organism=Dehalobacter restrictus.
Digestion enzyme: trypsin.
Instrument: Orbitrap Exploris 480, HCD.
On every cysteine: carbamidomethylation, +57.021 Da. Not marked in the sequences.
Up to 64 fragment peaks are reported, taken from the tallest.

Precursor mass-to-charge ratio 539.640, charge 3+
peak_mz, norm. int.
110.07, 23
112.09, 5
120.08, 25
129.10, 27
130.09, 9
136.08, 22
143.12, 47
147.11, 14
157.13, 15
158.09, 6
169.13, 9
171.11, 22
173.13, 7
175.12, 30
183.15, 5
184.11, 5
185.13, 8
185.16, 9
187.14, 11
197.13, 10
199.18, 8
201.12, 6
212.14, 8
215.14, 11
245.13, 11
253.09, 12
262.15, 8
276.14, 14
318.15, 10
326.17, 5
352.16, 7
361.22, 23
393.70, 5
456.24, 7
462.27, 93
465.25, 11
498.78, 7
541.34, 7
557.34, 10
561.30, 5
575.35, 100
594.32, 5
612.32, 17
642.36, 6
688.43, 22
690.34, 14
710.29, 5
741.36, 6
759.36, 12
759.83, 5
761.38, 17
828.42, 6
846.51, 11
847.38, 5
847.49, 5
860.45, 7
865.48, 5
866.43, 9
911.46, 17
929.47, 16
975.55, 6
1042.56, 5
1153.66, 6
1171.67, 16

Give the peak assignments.
112.09 imm R-NH3; 143.12 a2; 158.09 y1-NH3; 169.13 internal-PV-CO; 171.11 b2; 173.13 internal-TV-CO; 175.12 y1; 187.14 internal-TI-CO; 197.13 internal-PV; 201.12 internal-TV; 215.14 internal-TI; 245.13 y2-NH3; 262.15 y2; 276.14 internal-M[Oxidation]K; 318.15 b3; 326.17 internal-PVE; 361.22 y3; 456.24 b9-H2O++; 462.27 y4; 465.25 b9++; 557.34 y5-H2O; 575.35 y5; 642.36 b6; 688.43 y6; 846.51 y8; 865.48 b9-CH4SO; 911.46 b9-H2O; 929.47 b9; 975.55 y9; 1042.56 b10; 1153.66 y11-H2O; 1171.67 y11

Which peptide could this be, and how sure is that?
1. AVM[Oxidation]KPVEGTILTVSR (99%)

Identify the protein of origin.
DAK2 domain-containing protein (GQ588_05500, A0A857DFT1), residues 130 to 144.

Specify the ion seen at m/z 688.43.
m/z 688.43 corresponds to y6, i.e. the last 6 residues (ILTVSR), charge 1+.

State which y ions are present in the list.
y1, y2, y3, y4, y5, y6, y8, y9 and y11.